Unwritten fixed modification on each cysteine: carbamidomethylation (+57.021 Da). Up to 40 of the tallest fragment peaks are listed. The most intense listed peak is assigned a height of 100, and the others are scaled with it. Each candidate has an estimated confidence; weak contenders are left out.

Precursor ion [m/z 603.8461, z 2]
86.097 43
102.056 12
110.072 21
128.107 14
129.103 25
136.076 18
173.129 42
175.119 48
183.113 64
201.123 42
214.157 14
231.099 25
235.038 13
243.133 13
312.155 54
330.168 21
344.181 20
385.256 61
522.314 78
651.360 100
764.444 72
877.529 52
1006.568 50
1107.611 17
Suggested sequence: VTELIEHPLR
Certainty: almost certain
Mods: none; Elemental formula: C54H91N15O16; Theoretical neutral mass: 1205.6768 Da; Precursor mass error: +0.7 ppm; Intensity explained: 91%; Bonds covered: 8 of 9; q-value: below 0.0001; Observed mass: 1205.678 Da
Ion assignments: y1+ at 175.119, y3+ at 385.256, y4+ at 522.314, y5+ at 651.360, y6+ at 764.444, y7+ at 877.529, y8+ at 1006.568, y9+ at 1107.611, b2+ at 201.123, b3+ at 330.168, b2-H2O+ at 183.113, b3-H2O+ at 312.155, a2+ at 173.129, internal-TE at 231.099, internal-EL at 243.133, internal-TEL at 344.181, imm L/I at 86.097, imm E at 102.056, imm H at 110.072

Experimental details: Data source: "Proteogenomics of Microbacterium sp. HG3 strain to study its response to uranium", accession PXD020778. The sample was taken from Microbacterium sp. Conditions of this sample: strain: HG3. Proteolytic enzyme: trypsin. Acquired on Q Exactive HF.